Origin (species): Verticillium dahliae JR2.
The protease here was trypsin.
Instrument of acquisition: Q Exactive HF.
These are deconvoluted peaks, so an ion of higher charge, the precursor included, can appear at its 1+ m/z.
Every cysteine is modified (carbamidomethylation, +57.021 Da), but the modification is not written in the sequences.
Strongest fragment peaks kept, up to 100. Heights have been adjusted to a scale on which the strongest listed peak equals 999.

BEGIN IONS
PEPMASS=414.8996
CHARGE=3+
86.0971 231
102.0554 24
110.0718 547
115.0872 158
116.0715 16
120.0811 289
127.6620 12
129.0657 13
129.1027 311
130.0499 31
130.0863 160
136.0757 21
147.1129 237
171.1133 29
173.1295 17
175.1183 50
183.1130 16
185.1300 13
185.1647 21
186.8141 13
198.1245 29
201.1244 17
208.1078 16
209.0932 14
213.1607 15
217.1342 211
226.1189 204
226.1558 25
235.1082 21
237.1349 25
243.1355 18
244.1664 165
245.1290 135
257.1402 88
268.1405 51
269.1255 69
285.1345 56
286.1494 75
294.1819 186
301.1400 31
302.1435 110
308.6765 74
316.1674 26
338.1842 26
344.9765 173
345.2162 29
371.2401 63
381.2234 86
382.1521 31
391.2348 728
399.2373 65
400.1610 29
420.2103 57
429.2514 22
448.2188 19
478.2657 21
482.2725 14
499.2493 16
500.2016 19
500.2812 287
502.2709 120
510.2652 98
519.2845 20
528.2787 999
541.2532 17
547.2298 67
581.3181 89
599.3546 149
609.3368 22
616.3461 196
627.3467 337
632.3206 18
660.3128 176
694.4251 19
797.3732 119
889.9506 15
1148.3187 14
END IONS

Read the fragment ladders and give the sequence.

Charge 3+ and m/z 414.8996 put the neutral mass of the precursor at 1241.677 Da.

y ladder, starting at 19.018 for water plus a proton, read from the C-terminus:
y1 147.1129: +128.0951 = K
y2 294.1819: +147.0690 = F
y3 391.2348: +97.0529 = P
y5 616.3461: +225.1113 = maybe P + Q; order not shown
Remainder from the last y ion to MH+: 626.34 = a stretch that the mass alone does not identify

Reading from the N-terminal end, the b series starts at a proton (1.007):
b2 286.1494: +285.1421 = maybe E + R, or V + W; order not shown
b3 399.2373: +113.0879 = L/I
b4 528.2787: +129.0414 = E
b5 627.3467: +99.0680 = V

Together the steps give <gap 285.1421>LEV<gap 225.1113>PFK, with each open stretch written as its mass. L stands for leucine or isoleucine, which have the same mass.

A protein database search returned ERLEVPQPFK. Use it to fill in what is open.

The gap of 285.1421 is ER, calculated 285.144.
The gap of 225.1113 is PQ, calculated 225.111.
Peptide mass: 1241.677 Da (calculated).

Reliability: near certain, 99%
Fragment ions:
| m/z | ion |
|---|---|
| 147.11 | y1 |
| 294.18 | y2 |
| 391.23 | y3 |
| 616.35 | y5 |
| 308.68 | y5^2 |
| 286.15 | b2 |
| 399.24 | b3 |
| 528.28 | b4 |
| 627.35 | b5 |
| 129.10 | y1-H2O |
| 130.09 | y1-NH3 |
| 502.27 | y4-NH3 |
| 268.14 | b2-H2O |
| 269.13 | b2-NH3 |
| 381.22 | b3-H2O |
| 510.27 | b4-H2O |
| 609.34 | b5-H2O |
| 102.06 | a1 |
| 371.24 | a3 |
| 500.28 | a4 |
| 599.35 | a5 |
| 198.12 | int. PQ-CO |
| 217.13 | int. PF-CO |
| 226.12 | int. PQ |
| 243.14 | int. LE |
| 245.13 | int. PF |
| 86.10 | imm L/I |
| 120.08 | imm F |